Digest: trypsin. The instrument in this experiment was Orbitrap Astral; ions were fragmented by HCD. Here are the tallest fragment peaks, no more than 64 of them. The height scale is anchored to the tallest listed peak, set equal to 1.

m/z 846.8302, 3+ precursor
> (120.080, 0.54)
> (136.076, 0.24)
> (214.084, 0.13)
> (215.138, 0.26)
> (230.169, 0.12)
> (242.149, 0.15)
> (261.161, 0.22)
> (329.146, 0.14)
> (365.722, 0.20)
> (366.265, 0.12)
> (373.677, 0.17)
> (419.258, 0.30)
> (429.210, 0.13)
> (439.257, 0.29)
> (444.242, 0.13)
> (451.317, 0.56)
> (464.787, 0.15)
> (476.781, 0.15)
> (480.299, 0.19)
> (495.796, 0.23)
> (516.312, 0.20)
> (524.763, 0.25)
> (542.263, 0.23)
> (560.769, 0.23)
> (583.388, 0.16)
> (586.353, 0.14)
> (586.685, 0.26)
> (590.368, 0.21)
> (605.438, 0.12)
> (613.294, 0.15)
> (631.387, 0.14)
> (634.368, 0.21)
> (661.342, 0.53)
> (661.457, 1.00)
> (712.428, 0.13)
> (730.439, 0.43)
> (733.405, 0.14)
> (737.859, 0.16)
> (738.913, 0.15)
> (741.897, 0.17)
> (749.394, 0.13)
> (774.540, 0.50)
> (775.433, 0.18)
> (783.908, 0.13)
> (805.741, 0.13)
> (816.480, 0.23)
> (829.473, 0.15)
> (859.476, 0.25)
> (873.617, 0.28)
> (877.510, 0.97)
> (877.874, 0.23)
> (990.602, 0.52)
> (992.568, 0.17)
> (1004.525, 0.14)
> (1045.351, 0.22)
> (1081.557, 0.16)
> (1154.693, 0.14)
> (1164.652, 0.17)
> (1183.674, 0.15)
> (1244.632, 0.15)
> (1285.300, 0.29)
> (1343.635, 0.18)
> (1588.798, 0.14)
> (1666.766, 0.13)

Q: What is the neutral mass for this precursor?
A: 2537.469 Da. Working: subtract the proton mass 1.00728 from the m/z, then multiply by 3.

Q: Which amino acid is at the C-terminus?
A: Lysine, K.

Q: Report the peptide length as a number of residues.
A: Length: 17 residues.

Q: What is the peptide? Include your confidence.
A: [TMTpro]-NPTLFIFAENDVVIPLK[TMTpro] (99%)

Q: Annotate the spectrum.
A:
  120.080 F immonium
  329.146 int. NDV
  419.258 b1
  451.317 y1
  516.312 b2
  661.457 y3
  712.428 b4-18
  730.439 b4
  774.540 y4
  873.617 y5
  877.510 b5
  990.602 b6